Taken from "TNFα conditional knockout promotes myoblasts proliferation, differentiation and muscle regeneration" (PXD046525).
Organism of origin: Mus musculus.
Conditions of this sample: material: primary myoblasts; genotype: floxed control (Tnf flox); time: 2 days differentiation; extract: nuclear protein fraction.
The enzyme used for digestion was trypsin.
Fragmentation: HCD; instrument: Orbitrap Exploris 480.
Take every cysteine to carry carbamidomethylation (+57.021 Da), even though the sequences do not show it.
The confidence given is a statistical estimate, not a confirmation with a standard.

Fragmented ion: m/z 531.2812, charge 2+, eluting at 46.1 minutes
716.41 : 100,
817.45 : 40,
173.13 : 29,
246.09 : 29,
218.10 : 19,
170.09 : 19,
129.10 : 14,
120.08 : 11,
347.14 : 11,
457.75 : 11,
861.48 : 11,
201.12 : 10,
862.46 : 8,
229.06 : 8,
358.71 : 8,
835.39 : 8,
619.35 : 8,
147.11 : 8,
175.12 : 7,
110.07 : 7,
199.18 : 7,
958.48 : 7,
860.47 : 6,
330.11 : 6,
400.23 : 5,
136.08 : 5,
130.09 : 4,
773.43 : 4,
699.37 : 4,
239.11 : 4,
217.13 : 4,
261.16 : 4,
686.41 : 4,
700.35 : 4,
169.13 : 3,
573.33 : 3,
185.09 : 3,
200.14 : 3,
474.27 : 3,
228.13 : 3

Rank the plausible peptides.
{"FPNLESINK": "90%"}

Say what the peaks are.
147.11 y1 | 261.16 y2 | 817.45 y7 | 457.75 y8++ | 129.10 y1-H2O | 130.09 y1-NH3 | 400.23 y7-H2O++ | 217.13 a2 | 120.08 imm F

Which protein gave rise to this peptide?
Erbin (Erbin, Q80TH2), residues 810 to 818.

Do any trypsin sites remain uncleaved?
There are none.

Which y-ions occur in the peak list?
y1, y2, y7 and y8.

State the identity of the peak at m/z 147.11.
m/z 147.11 is due to y1, that is, the last residue (K), charge 1+.